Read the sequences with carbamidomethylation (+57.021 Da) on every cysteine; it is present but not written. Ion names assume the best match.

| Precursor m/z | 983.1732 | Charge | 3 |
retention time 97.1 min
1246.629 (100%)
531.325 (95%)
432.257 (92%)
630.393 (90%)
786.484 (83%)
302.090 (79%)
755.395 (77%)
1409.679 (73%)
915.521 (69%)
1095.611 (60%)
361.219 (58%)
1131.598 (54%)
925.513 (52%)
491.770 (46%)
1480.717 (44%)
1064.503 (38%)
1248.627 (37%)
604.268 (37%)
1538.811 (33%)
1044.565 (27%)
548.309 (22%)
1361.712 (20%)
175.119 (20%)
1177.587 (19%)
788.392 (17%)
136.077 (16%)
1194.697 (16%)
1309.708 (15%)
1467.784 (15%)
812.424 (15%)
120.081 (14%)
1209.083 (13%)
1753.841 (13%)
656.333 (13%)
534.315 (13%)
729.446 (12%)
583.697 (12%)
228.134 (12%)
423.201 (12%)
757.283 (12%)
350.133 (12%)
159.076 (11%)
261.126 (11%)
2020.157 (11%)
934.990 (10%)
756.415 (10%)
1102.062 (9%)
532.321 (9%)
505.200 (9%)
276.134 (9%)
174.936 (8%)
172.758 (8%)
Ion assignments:
- y1, 175.119
- y3, 361.219
- y4, 432.257
- y5, 531.325
- y6, 630.393
- y8, 786.484
- y9, 915.521
- y10, 1044.565
- y11, 1131.598
- y12, 1246.629
- y13, 1409.679
- y14, 1480.717
- y17, 1753.841
- b6, 656.333
- b7, 755.395
- b8, 812.424
- b9, 925.513
- b10++, 491.770
- b11, 1095.611
- b11++, 548.309
- b12, 1194.697
- b13, 1309.708
- b15, 1467.784
- b16, 1538.811
- b24++, 1209.083
- int. SA, 159.076
- int. AVG, 228.134
- int. AYD, 350.133
- imm Y, 136.077
Rank 1: IRGEEAVGLGIVDSAAYDSEEGVVVASVR
Confidence in the match: very strong, 99%
PTMs: none; Molecular formula: C126H207N35O46; Calculated mass: 2946.4934 Da; Error: +1.5 ppm; Explained intensity: 75%; Bonds covered: 20 of 28; Protein: Enoyl-CoA delta isomerase 2, peroxisomal (ECI2, O23299); Protein positions: 170-198; Residues the ladder does not order: I1-A6, S14-A15, G22-V23, S27-V28
Probably co-isolated: IM[+15.9949]DEVIAISSEEAIETAK [z=2] - b2 261.126, b5 604.268, y10 1064.503, y11 1177.587, y12 1248.627, y13 1361.712

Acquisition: The sample under study is from Arabidopsis thaliana. Experimental condition: strain: Columbia-0; genotype: wild type. Digested with trypsin. The spectra come from Q Exactive HF, and fragmentation was by HCD.